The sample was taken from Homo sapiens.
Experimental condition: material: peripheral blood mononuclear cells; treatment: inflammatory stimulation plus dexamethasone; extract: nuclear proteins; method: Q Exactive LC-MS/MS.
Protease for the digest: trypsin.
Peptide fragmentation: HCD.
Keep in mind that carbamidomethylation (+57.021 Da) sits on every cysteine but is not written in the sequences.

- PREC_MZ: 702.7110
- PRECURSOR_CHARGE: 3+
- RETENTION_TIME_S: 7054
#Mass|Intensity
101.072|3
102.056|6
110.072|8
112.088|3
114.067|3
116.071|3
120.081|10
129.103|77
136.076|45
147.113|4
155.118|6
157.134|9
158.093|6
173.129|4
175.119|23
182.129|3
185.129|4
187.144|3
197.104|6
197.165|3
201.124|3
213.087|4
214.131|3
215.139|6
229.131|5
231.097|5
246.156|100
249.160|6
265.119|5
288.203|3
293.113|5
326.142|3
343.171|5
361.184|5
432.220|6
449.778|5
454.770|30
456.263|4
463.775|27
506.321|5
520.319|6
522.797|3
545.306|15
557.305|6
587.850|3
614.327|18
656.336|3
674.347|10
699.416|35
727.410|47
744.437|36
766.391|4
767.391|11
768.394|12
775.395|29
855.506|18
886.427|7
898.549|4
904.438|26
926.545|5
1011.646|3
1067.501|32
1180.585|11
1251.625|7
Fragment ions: y1 +R = 175.119, y2 +A = 246.156, y3 +D = 361.184, y4 +A = 432.220, y5 +L = 545.306, y6 +E = 674.347, y7 +T = 775.395, y8 +E = 904.438, y9 +Y = 1067.501, y10 +L = 1180.585, y11 +A = 1251.625, b2 +GR = 214.131, b3 +E = 343.171, b5 +LT = 557.305, b6 +G = 614.327, b7 +L = 727.410, b8 +K = 855.506, b9 +A = 926.545, b9^2 = 463.775, b10^2 +L = 520.319, y1-NH3 = 158.093, y2-NH3 = 229.131, y6-H2O = 656.336, y8-H2O = 886.427, b2-NH3 = 197.104, b9-H2O^2 = 454.770, a7 = 699.416, a9 = 898.549, int AL-CO = 157.134, int AL = 185.129, int LT-CO = 187.144, int ET-H2O = 213.087, int LT = 215.139, int ET = 231.097, int YE-CO = 265.119, int YE = 293.113, E immonium = 102.056, R-NH3 immonium = 112.088, Y immonium = 136.076
Proposed peptides:
#1 GRELTGLKALYETELADAR: 99%
PTMs: none
Formula: C91H152N26O31
Matched intensity: 72%
Order taken from the database: G1-R2, L4-T5